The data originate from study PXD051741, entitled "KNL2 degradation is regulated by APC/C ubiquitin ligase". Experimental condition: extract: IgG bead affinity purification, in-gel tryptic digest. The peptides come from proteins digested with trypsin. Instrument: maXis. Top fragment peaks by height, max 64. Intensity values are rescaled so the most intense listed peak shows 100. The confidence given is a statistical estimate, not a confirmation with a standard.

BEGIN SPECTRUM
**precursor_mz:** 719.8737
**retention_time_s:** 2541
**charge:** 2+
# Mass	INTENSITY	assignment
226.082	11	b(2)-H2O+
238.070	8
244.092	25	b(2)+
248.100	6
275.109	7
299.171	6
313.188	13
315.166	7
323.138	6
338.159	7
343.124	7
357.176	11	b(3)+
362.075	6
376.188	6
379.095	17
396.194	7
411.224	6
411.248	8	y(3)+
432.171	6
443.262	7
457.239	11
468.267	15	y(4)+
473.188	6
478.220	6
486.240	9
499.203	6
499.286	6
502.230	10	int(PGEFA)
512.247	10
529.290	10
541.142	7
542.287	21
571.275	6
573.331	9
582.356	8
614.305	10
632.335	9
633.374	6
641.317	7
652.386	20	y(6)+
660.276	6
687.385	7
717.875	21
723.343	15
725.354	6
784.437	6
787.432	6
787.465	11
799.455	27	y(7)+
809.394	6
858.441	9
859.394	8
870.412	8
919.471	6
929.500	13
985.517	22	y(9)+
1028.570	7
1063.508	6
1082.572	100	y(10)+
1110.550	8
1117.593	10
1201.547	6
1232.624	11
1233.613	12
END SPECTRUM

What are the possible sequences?
DQLPGEFAIGHVR
Certainty: 0.99

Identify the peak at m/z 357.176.
Peak m/z 357.176 -> b(3)+: the first 3 residues (DQL), charge 1+.

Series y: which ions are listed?
y3, y4, y6, y7, y9 and y10.